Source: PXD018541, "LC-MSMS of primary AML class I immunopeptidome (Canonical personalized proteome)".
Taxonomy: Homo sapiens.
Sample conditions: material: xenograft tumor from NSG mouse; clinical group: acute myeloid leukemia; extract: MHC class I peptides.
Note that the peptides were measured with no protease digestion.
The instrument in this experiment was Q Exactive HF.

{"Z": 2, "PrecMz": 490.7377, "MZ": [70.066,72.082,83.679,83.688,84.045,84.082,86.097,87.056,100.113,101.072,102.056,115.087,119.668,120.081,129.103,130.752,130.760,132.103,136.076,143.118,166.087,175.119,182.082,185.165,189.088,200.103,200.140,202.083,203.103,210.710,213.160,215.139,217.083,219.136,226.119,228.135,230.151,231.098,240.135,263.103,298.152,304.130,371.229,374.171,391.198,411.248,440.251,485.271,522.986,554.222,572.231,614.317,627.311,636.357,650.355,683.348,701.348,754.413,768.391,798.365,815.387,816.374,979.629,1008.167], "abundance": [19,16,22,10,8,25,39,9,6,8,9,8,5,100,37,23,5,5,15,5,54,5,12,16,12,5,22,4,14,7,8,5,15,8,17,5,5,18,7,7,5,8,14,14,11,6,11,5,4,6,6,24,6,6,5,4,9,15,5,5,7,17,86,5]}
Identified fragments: 166.087 y1, 371.229 b3, 485.271 b5, 614.317 b6, 701.348 b7, 815.387 b8, 263.103 y2-NH3, 240.135 b2-H2O, 683.348 b7-H2O, 798.365 b8-NH3, 230.151 a2, 228.135 int(LGG), 84.045 E-H2O immonium, 84.082 K-NH3 immonium, 86.097 L/I immonium, 87.056 N immonium, 102.056 E immonium, 120.081 F immonium
Match: KELGGESNF - very high, 99%
Share of listed intensity explained: 37%
From protein: Endophilin-A2 (SH3GL1, Q99961)
Protein positions: 102-110
Protein's organism: Homo sapiens
Order taken from the database: K1-L3